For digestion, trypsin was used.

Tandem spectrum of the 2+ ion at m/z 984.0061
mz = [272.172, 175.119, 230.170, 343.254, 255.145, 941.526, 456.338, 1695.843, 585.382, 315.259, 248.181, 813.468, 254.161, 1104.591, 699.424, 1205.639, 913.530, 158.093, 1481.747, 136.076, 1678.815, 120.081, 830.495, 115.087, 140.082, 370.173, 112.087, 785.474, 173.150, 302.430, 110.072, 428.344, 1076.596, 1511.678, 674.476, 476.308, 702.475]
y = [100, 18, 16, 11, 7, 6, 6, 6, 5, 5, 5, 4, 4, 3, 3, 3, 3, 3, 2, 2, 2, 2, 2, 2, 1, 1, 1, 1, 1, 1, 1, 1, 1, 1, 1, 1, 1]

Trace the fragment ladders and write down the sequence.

Precursor m/z = 984.0061, charge = 2+, neutral mass = 1965.998 Da.

y ions in order from the C-terminus, measured from water plus a proton (19.018):
y1 175.119: +156.101 = R
y2 272.172: +97.053 = P
y 1511.678: +1239.506 = residues left unassigned
Between the last y ion and the whole peptide (MH+): 455.33 = possibly L/I + L/I, after taking off the terminal +229.16

b-ion series, N-terminus onward, starting at 1.007 (a proton):
b1 343.254: +342.247 = L/I with the terminal +229.16
b2 456.338: +113.084 = L/I
b3 585.382: +129.044 = E
b4 699.424: +114.042 = N
b5 813.468: +114.044 = N
b6 941.526: +128.058 = Q
b7 1104.591: +163.065 = Y
b8 1205.639: +101.048 = T
b10 1481.747: +276.108 = tentatively E + F, order unknown
b12 1695.843: +214.096 = tentatively D + V, order unknown
From the end of the b ladder to the whole peptide (MH+, less water): 253.15 = tentatively P + R, order unknown

Sequence with mass gaps: (+229.16)-LLENNQYT[gap 276.108][gap 214.096]PR. I and L are not distinguished.

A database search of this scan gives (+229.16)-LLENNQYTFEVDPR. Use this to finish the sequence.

FE accounts for the 276.108 gap (calc. 276.111).
VD accounts for the 214.096 gap (calc. 214.095).
Calculated mass 1966.000 Da; observed 1965.998 Da.

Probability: 99%
Identified fragments: {"112.087": "imm R-17", "120.081": "imm F", "136.076": "imm Y", "158.093": "y1-17", "175.119": "y1", "230.170": "tag ion", "254.161": "y2-18", "255.145": "y2-17", "272.172": "y2", "315.259": "a1", "343.254": "b1", "370.173": "y3-17", "428.344": "a2", "456.338": "b2", "585.382": "b3", "699.424": "b4", "785.474": "a5", "813.468": "b5", "913.530": "a6", "941.526": "b6", "1076.596": "a7", "1104.591": "b7", "1205.639": "b8", "1481.747": "b10", "1511.678": "y12", "1678.815": "b12-17", "1695.843": "b12"}